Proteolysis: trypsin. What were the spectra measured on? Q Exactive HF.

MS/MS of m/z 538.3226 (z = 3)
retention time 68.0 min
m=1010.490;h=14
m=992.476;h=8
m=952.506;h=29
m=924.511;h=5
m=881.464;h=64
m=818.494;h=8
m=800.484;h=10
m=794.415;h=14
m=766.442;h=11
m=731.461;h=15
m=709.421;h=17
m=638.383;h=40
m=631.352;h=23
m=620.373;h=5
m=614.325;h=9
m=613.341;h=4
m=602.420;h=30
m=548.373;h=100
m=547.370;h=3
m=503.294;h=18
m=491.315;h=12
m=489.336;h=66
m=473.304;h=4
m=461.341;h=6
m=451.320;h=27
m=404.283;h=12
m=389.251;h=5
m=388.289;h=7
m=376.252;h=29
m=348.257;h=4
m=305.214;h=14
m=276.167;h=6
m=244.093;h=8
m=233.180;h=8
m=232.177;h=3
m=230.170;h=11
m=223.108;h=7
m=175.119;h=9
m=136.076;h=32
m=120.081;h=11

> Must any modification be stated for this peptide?
Yes. Mods: a TMTpro tag on the N-terminus and a TMTpro tag on K10.

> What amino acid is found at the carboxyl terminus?
K, that is, lysine.

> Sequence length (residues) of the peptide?
The peptide is 10 residues long.

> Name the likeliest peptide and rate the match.
(tmtpro)-VSFAGDAIPK(tmtpro)
Certainty: near certain, 99%
Runners-up: none

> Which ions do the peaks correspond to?
y2 548.37; b6 881.46; b3 638.38; b7 952.51; y1 451.32; b4 709.42; intact tag 305.21; b2 491.32; b1 404.28; immonium F 120.08; b5 766.44; int. AGD 244.09; b3-H2O 620.37; a7 924.51; b2-H2O 473.30
Looks chimeric with: (tmtpro)-ALIESYQNLTR [z=3] - y1 175.12; y2 276.17; y3 389.25; b2 489.34; y4 503.29; b3 602.42; y5 631.35; b4 731.46; y6 794.42; b5 818.49; y8 1010.49